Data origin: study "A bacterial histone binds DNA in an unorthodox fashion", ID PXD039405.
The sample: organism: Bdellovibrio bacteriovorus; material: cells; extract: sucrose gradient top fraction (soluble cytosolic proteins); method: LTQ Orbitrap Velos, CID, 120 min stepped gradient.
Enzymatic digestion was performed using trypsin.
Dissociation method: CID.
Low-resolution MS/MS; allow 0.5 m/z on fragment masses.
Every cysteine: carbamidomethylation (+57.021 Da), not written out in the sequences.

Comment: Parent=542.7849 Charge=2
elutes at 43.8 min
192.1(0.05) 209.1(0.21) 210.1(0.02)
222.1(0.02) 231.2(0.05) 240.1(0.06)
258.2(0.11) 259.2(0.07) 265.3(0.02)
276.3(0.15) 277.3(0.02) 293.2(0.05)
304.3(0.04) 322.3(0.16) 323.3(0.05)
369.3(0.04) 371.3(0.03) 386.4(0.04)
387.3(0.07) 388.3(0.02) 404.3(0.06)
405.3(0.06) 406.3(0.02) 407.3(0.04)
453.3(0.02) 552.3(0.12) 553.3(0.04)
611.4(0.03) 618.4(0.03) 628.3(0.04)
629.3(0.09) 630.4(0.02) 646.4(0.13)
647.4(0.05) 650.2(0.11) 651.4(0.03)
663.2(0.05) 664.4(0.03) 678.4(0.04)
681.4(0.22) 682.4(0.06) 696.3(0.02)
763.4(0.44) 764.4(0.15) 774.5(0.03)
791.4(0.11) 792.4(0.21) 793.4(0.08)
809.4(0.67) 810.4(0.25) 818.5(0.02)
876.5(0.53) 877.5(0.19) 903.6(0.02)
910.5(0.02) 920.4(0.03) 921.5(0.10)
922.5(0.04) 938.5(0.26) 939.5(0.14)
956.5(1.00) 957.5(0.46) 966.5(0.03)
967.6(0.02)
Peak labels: 258.2: b2-H2O or y2-H2O; 276.3: y2 or b2; 386.4: b3-H2O; 387.3: b3-NH3; 388.3: b3-NH3 13C; 404.3: b3; 552.3: y4; 553.3: y4 13C; 618.4: a5; 628.3: b5-H2O; 629.3: b5-NH3; 630.4: b5-NH3 13C; 646.4: b5; 647.4: b5 13C; 681.4: y5; 682.4: y5 13C; 791.4: b6-H2O or y6-H2O; 792.4: b6-NH3 or y6-NH3; 809.4: y6; 810.4: y6 13C; 910.5: a7; 920.4: b7-H2O; 921.5: b7-NH3; 922.5: b7-NH3 13C; 938.5: b7; 956.5: y7; 957.5: y7 13C
Interpretation: KFQEIYEK
Confidence in the match: 99%
Formula: C51H77N11O15
Explained intensity: 59%
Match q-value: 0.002
Order taken from the database: Y6-E7